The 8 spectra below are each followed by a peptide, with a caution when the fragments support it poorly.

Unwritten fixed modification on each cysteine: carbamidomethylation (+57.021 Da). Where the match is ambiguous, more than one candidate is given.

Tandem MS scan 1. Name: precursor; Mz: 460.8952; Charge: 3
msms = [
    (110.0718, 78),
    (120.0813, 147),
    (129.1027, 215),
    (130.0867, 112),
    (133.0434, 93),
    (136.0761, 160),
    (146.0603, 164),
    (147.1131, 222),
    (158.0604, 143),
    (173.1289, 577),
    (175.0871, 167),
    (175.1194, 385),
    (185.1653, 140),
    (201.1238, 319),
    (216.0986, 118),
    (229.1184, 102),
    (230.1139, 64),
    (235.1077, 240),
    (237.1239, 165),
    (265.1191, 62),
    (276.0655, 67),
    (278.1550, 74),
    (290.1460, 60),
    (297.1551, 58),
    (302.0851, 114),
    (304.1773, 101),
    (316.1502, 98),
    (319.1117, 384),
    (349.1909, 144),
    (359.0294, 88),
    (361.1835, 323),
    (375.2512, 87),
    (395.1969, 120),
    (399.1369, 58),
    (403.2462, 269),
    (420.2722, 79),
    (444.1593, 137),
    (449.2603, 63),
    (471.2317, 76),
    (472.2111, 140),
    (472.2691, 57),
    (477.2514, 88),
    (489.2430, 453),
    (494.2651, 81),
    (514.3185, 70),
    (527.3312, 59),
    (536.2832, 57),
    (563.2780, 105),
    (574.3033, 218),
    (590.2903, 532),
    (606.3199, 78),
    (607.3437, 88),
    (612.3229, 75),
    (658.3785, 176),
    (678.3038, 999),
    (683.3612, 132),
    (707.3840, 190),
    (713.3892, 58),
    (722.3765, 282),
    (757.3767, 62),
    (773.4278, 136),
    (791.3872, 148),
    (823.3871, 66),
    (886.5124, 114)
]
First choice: RFVCDLTQADR (confident)
Explained intensity: 37%; Protein match: U11/U12 small nuclear ribonucleoprotein 48 kDa protein (SNRNP48, Q6IEG0); Residues: 151-161
Marked peaks:
imm(F) 120.08
imm(C(cam)) 133.04
y1+ 175.12
y2+ 290.15
b2+ 304.18
y3+ 361.18
a3+ 375.25
b3+ 403.25
y4-H2O+ 471.23
y4-NH3+ 472.21
y4+ 489.24
b4+ 563.28
y5+ 590.29
b5+ 678.30
b6+ 791.39

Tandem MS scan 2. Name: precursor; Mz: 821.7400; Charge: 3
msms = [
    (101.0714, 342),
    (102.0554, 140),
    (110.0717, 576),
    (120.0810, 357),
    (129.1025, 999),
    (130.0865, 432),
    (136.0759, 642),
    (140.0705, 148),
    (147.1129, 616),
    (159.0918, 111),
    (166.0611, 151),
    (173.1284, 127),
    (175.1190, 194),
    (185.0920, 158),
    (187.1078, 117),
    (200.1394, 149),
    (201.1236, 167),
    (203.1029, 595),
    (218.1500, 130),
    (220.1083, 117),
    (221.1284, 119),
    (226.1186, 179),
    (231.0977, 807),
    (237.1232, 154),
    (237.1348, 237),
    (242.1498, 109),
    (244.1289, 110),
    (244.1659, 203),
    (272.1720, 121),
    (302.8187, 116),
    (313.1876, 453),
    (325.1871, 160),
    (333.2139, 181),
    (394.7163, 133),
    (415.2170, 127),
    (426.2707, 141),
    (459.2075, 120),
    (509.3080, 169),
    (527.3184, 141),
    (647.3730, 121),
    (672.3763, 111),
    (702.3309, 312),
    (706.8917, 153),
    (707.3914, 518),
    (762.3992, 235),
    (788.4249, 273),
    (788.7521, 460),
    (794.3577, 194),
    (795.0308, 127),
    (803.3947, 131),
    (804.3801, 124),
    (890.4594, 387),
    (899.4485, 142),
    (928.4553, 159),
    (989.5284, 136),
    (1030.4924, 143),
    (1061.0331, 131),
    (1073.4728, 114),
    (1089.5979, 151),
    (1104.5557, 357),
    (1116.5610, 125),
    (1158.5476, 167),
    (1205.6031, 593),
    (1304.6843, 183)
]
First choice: TEIDKPSQMQVTDVQDNSISVK with an M+1 precursor (fairly confident)
Explained intensity: 46%; Protein match: Fibronectin (FN1, P02751); Residues: 1631-1652
Marked peaks:
imm(Q) 101.07
imm(E) 102.06
y1-H2O+ 129.10
y1-NH3+ 130.09
y1+ 147.11
a2+ 203.10
b2+ 231.10
internal KPS 313.19
y3+ 333.21
internal VTDV 415.22
b4+ 459.21
y6+ 647.37
y7+ 762.40
y8+ 890.46
b8+ 899.45
y9+ 989.53
b9+ 1030.49
y10+ 1104.56
y20++ 1116.56
b10+ 1158.55
y11+ 1205.60

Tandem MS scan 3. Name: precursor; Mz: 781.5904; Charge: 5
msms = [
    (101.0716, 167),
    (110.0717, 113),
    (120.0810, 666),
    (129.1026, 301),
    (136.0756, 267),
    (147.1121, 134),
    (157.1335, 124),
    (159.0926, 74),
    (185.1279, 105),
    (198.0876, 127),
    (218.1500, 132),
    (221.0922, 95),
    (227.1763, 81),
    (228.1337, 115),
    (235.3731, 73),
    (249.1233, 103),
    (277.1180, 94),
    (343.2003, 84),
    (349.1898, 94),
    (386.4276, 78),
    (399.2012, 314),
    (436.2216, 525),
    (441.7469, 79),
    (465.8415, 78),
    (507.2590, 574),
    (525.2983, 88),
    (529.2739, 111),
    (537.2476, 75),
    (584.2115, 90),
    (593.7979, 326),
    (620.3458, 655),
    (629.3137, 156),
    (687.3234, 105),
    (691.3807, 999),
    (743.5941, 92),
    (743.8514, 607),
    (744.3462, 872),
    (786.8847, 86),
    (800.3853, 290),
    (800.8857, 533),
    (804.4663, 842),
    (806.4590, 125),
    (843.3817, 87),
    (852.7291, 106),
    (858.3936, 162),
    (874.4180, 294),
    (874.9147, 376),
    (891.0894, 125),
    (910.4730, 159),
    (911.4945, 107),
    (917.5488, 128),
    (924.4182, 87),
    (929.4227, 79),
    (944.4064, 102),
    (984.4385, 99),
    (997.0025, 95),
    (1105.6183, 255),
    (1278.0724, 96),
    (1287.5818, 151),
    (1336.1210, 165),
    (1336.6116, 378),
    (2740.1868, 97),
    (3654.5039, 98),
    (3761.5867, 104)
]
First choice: YGVKPHDIFEAN[Deamidated]DLFENTNHTQVQSTLLALASMAK (fairly confident)
Explained intensity: 75%; Protein match: Calponin-1 (CNN1, P51911); Residues: 98-132
Marked peaks:
imm(Q) 101.07
imm(H) 110.07
imm(F) 120.08
y1-H2O+ 129.10
imm(Y) 136.08
y1+ 147.11
internal LA-CO 157.13
internal LA 185.13
y2+ 218.15
b2+ 221.09
internal LL 227.18
internal QV 228.13
internal FE-CO 249.12
internal FE 277.12
internal ALAS 343.20
y3+ 349.19
b7++ 399.20
y4+ 436.22
y5+ 507.26
b9++ 529.27
b10++ 593.80
y6+ 620.35
b11++ 629.31
y7+ 691.38
b13++ 744.35
b14++ 800.89
y8+ 804.47
b15++ 874.42
b15++ iso1 874.91
b23+++ 891.09
b8+ 910.47
y9+ 917.55
y11+ 1105.62
b22-NH3++ 1278.07
b23++ 1336.12
b23++ iso1 1336.61

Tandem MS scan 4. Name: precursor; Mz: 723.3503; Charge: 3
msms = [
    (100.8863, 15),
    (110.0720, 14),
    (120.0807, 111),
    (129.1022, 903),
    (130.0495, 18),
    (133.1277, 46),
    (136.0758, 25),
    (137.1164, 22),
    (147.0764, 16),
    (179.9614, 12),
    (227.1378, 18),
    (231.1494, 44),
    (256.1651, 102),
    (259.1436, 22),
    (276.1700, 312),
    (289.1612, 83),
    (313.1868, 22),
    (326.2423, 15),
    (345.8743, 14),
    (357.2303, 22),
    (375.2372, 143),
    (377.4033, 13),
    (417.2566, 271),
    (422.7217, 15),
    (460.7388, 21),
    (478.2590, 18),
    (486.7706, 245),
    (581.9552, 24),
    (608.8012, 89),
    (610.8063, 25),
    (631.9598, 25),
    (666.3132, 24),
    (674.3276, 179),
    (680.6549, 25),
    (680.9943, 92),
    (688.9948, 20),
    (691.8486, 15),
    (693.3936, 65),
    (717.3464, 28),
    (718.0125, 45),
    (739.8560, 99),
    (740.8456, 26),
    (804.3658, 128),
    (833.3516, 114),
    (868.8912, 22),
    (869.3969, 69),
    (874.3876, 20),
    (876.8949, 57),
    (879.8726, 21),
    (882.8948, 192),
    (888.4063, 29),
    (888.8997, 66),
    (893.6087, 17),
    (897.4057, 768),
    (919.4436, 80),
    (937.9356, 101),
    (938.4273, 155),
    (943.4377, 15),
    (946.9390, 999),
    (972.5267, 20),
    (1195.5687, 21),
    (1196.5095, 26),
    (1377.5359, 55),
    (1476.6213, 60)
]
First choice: FKVGEEFDEDNRGLDNRK (confident)
Explained intensity: 75%; Protein match: Retinoid-binding protein 7 (RBP7, Q96R05); Residues: 65-82
Marked peaks:
imm(F) 120.08
y1-H2O+ 129.10
b2-NH3+ 259.14
b2+ 276.17
b3-H2O+ 357.23
b3+ 375.24
y3+ 417.26
y8-NH3++ 478.26
y8++ 486.77
y10++ 608.80
y11++ 666.31
y17+++ 674.33
precursor-H2O+++ 717.35
y12++ 739.86
y13++ 804.37
y14++ 868.89
y15-H2O++ 888.41
y15-NH3++ 888.90
y15++ 897.41
y16-H2O++ 937.94
y16-NH3++ 938.43
y16++ 946.94
y8+ 972.53
b10+ 1196.51

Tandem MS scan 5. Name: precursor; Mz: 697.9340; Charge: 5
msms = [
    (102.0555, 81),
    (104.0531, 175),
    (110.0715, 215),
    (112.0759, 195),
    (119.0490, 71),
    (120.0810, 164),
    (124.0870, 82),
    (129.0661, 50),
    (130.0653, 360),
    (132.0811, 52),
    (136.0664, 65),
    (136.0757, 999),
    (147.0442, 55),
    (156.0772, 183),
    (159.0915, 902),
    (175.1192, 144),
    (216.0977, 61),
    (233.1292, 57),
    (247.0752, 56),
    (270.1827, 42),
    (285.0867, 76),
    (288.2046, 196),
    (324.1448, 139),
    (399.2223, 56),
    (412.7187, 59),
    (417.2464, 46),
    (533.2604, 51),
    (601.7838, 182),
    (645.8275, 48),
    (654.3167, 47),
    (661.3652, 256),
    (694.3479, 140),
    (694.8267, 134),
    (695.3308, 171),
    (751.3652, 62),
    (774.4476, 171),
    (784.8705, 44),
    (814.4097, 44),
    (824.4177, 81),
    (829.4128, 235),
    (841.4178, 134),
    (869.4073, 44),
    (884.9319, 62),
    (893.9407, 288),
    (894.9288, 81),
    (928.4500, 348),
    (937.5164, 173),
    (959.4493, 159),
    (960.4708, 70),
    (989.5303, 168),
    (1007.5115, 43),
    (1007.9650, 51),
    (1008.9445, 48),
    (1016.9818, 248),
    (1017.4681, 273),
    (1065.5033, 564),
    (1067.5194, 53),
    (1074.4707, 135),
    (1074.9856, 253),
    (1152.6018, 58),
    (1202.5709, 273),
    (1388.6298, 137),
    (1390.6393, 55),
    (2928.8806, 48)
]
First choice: [Acetyl]-YPIEHGIITNWDDMEKIWHHSFYNELR (fairly confident)
Explained intensity: 54%
Marked peaks:
imm(E) 102.06
imm(M) 104.05
imm(H) 110.07
imm(F) 120.08
imm(Y) 136.08
imm(W) 159.09
y1+ 175.12
internal TN 216.10
internal DM 247.08
y2+ 288.20
internal WH 324.14
y3+ 417.25
y8++ 533.26
y9++ 601.78
y5+ 694.35
y10++ 694.83
y10++ iso1 695.33
y11++ 751.37
y6+ 841.42
y7+ 928.45
y8+ 1065.50
y9+ 1202.57
y10+ 1388.63

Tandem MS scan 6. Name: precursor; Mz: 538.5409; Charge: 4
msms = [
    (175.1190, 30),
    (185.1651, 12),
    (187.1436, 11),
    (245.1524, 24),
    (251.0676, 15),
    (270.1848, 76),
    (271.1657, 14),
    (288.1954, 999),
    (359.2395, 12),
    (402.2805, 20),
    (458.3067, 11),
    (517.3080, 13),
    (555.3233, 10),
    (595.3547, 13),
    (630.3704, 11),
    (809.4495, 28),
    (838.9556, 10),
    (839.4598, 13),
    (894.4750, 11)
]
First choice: LTMQNLNDRLASYLDKVR with an M+1 precursor (tentative)
Marked peaks:
y1+ 175.12
a2+ 187.14
y3+ 402.28
y4+ 517.31
y14++ 838.96
y14++ iso1 839.46
y15-NH3++ 894.48

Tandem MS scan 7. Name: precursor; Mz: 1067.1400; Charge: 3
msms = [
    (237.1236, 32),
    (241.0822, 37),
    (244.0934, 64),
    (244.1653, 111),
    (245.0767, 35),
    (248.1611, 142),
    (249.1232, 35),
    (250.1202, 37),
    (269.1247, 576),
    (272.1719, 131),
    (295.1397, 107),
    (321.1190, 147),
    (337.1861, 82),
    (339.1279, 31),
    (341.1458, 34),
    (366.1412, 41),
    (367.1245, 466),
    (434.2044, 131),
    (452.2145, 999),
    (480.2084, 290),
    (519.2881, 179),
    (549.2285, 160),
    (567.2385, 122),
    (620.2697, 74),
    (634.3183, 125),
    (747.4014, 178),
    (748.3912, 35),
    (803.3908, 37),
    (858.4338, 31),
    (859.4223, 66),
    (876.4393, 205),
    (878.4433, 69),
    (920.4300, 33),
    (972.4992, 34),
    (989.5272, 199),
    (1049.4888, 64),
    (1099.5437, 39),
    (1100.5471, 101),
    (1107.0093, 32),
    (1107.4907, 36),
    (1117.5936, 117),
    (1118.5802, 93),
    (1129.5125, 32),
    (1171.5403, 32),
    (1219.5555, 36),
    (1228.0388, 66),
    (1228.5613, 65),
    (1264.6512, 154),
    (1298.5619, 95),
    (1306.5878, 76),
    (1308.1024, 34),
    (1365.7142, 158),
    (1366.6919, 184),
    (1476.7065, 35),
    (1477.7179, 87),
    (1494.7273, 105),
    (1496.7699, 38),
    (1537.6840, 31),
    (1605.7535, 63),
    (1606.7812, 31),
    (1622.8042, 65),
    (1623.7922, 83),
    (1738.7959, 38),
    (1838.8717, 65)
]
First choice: [Carbamyl]-QGMDLSANQDEETDQETFQLEIDRDTK (confident)
Explained intensity: 31%; Protein match: Fascin (FSCN1, Q16658); Residues: 277-303
Marked peaks:
y2+ 248.16
y4+ 519.29
y5+ 634.32
y6+ 747.40
y13-NH3++ 803.39
y7-H2O+ 858.43
y7-NH3+ 859.42
y7+ 876.44
y8-NH3+ 972.50
y8+ 989.53
y9-NH3+ 1100.55
y9+ 1117.59
y10+ 1264.65
y22++ 1306.59
y11+ 1365.71
y12-NH3+ 1477.72
y12+ 1494.73
y13-NH3+ 1605.75
y13+ 1622.80
y15+ 1838.87

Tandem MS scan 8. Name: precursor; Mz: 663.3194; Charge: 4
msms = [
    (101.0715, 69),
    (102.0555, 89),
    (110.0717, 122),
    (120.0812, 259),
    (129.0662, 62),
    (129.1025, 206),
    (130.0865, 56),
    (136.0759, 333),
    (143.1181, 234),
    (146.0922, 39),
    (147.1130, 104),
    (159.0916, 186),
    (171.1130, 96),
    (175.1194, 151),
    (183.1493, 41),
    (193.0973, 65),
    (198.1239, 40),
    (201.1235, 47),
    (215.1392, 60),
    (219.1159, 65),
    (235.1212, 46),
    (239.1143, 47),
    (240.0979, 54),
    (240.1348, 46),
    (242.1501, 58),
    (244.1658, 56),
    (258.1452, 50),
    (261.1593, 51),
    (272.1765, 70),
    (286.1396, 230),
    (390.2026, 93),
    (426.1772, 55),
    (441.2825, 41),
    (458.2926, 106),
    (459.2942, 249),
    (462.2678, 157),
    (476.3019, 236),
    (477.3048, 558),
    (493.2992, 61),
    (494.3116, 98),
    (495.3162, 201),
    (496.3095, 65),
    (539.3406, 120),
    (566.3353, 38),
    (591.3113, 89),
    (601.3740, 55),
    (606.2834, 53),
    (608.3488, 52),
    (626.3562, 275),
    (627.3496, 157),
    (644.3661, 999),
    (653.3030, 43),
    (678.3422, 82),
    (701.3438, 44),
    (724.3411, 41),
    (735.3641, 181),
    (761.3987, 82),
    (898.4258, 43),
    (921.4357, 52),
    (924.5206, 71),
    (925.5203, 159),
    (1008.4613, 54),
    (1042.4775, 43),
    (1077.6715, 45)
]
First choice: QQWIDAIEQHKTESGYGSESSLR with an M+1 precursor (fairly confident)
Explained intensity: 23%; Protein match: Ceramide transfer protein (CERT1, Q9Y5P4); Residues: 106-128
Marked peaks:
a1+ 101.07
imm(E) 102.06
imm(H) 110.07
imm(Y) 136.08
imm(W) 159.09
y1+ 175.12
b2-H2O+ 239.11
b2-NH3+ 240.10
b3-NH3+ 426.18
y4+ 462.27
y5+ 591.31
b5-H2O+ 653.30
y6+ 678.34
b6-H2O+ 724.34
y7+ 735.36
y8+ 898.43
y10+ 1042.48

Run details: Sample species: Homo sapiens. The peptides come from proteins digested with trypsin. Fragmentation method: HCD.